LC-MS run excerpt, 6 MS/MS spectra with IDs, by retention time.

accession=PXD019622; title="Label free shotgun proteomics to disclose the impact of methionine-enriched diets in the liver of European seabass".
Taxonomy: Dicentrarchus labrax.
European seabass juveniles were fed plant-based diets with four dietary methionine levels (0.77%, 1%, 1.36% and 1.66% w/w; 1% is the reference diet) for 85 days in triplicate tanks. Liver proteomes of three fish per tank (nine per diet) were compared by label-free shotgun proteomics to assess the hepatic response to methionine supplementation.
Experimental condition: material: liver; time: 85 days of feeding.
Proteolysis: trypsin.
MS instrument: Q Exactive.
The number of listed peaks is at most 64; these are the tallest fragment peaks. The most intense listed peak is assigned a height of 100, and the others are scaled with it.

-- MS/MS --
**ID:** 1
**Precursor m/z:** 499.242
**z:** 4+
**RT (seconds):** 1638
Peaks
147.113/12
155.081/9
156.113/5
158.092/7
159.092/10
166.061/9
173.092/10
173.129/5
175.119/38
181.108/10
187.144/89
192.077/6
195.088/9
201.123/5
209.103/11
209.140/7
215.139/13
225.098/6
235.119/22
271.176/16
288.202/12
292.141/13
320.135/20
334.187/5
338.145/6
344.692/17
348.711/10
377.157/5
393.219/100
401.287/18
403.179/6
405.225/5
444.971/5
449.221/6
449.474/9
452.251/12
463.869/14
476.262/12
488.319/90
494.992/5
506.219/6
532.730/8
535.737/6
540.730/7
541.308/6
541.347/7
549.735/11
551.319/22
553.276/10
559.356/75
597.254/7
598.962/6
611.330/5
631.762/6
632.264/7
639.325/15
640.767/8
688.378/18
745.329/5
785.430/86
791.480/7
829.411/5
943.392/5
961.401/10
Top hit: EAHGTWERDESHASIIR
Confidence in the match: high, 90%
Backbone bonds with an ion: 8 of 16
Residues whose order the peaks leave open: E1-A2, G4-S11
Peak annotations: y1 +R at 175.119 | y2 +I at 288.202 | y3 +I at 401.287 | y4 +S at 488.319 | y5 +A at 559.356 | y6^2 +H at 348.711 | y15^4 at 449.221 | b3 +EAH at 338.145 | y1-NH3 at 158.092 | y2-NH3 at 271.176 | y5-H2O at 541.347 | b3-H2O at 320.135 | b4-H2O at 377.157 | b9-H2O^2 at 532.730 | b10-H2O^2 at 597.254 | b11-H2O^2 at 640.767 | a2 at 173.092 | imm. W at 159.092 | y15^4 M+1 at 449.474

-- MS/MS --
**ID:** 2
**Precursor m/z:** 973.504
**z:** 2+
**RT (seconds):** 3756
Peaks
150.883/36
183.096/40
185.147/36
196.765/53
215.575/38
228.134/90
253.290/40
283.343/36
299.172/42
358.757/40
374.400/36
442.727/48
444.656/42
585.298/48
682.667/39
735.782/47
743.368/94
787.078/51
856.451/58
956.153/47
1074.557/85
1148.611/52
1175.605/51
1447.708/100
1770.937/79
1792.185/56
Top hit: VQASLSANTFAITGHAETK
Confidence in the match: high, 90%
Backbone bonds with an ion: 8 of 18
Residues whose order the peaks leave open: V1-Q2, S4-L5, S6-N8, F10-A11, T13-G14, H15-K19
Peak annotations: y5 at 585.298 | y7 +TG at 743.368 | y8 +I at 856.451 | y10 +FA at 1074.557 | y11 +T at 1175.605 | y14 +SAN at 1447.708 | b2 +VQ at 228.134 | b3 +A at 299.172

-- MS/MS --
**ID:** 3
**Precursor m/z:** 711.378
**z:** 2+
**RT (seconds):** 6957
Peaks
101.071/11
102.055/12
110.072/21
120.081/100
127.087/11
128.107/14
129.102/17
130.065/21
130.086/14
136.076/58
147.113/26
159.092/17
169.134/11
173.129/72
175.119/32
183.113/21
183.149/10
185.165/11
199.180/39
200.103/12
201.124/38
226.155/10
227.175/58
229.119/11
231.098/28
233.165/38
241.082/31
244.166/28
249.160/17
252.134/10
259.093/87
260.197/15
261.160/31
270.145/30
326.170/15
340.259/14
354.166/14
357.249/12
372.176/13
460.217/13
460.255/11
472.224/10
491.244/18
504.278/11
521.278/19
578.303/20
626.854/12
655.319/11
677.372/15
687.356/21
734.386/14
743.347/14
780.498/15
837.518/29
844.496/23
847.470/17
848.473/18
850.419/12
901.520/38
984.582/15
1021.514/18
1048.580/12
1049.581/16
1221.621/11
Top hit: VTSLSDSLFDLPK
Confidence in the match: high, 90%
Backbone bonds with an ion: 5 of 12
Residues whose order the peaks leave open: V1-T2, S3-L4, S5-D10
Peak annotations: y1 +K at 147.113 | y2 +P at 244.166 | y3 +L at 357.249 | y9 at 1021.514 | b2 +VT at 201.124 | y1-H2O at 129.102 | y1-NH3 at 130.086 | y2-H2O at 226.155 | b2-H2O at 183.113 | b3-H2O at 270.145 | a2 at 173.129 | DLP internal at 326.170 | imm. F at 120.081

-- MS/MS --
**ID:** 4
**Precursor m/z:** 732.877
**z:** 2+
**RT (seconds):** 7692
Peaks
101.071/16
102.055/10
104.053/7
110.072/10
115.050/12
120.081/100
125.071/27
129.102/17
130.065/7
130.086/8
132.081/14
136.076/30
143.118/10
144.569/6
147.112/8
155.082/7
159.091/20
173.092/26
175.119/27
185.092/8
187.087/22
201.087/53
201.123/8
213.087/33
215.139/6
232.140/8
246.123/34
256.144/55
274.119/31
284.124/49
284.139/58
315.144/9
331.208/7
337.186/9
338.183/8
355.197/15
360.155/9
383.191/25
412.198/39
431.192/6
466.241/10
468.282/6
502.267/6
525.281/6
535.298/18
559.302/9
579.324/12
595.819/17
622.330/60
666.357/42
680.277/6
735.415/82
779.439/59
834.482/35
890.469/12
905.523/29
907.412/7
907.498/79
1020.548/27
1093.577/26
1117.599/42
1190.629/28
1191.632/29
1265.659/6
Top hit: AEFPDAVLSGFVGR
Confidence in the match: very high, 99%
Backbone bonds with an ion: 11 of 13
Residues whose order the peaks leave open: A1-E2, G10-F11
Peak annotations: y1 +R at 175.119 | y2 +G at 232.140 | y3 +V at 331.208 | y5 +GF at 535.298 | y6 +S at 622.330 | y7 +L at 735.415 | y8 +V at 834.482 | y9 +A at 905.523 | y10 +D at 1020.548 | y11 +P at 1117.599 | y11^2 at 559.302 | b2 +AE at 201.087 | y10-NH3^2 at 502.267 | a2 at 173.092 | PDA internal at 284.124 | FPD internal at 360.155 | PDAV internal at 383.191 | FPDA internal at 431.192 | imm. E at 102.055 | imm. F at 120.081

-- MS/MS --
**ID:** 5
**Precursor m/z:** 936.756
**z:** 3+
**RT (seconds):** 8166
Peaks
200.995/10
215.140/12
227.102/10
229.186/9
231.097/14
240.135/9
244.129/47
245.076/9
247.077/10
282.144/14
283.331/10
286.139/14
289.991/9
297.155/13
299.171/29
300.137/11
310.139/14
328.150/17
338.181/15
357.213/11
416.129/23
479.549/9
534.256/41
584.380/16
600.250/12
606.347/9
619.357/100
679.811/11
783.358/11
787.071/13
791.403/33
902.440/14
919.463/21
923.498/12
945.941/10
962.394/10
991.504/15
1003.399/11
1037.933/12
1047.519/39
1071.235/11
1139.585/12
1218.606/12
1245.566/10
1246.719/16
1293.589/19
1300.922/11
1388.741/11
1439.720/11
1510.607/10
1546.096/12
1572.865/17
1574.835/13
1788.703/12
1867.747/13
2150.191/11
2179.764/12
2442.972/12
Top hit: TEPMAWNETGDLGLDMGAQGDPLAYR
Confidence in the match: high, 90%
Backbone bonds with an ion: 8 of 25
Residues whose order the peaks leave open: T1-E2, M4-L14, D15-M16, G17-A18, G20-D21, P22-A24, Y25-R26
Peak annotations: y2 +YR at 338.181 | y5 +PLA at 619.357 | y7 +GD at 791.403 | y8 +Q at 919.463 | y10 +GA at 1047.519 | y12 +DM at 1293.589 | b2 +TE at 231.097 | b3 +P at 328.150 | y8-NH3 at 902.440 | b3-H2O at 310.139 | GDL internal at 286.139 | PMA internal at 300.137

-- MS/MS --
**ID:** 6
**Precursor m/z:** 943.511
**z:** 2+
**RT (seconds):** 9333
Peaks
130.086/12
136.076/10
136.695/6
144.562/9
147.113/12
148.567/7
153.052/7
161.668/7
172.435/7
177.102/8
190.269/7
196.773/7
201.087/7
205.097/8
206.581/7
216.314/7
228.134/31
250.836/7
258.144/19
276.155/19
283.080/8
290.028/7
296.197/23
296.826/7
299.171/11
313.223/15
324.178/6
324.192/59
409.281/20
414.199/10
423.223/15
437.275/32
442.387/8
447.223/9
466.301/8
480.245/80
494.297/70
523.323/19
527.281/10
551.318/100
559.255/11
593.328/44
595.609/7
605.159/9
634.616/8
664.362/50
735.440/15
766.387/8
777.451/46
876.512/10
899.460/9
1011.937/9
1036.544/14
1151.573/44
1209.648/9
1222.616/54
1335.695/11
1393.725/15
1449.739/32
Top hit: (pyro)-QLVLGGLADC(cam)VLALGFEK
Confidence in the match: very high, 99%
Backbone bonds with an ion: 15 of 17
Residues whose order the peaks leave open: Q1-V3
Peak annotations: y1 +K at 147.113 | y2 +E at 276.155 | y3 +F at 423.223 | y4 +G at 480.245 | y5 +L at 593.328 | y6 +A at 664.362 | y7 +L at 777.451 | y8 +V at 876.512 | y9 +C(cam) at 1036.544 | y10 +D at 1151.573 | y11 +A at 1222.616 | y12 +L at 1335.695 | y14 +GG at 1449.739 | b3 +(pyro)-QLV at 324.192 | b4 +L at 437.275 | b5 +G at 494.297 | b6 +G at 551.318 | b8 +LA at 735.440 | y1-NH3 at 130.086 | y2-H2O at 258.144 | a3 at 296.197 | a4 at 409.281 | a5 at 466.301 | a6 at 523.323 | GF-CO internal at 177.102 | GF internal at 205.097 | LGG internal at 228.134 | GGLA internal at 299.171 | LGFE internal at 447.223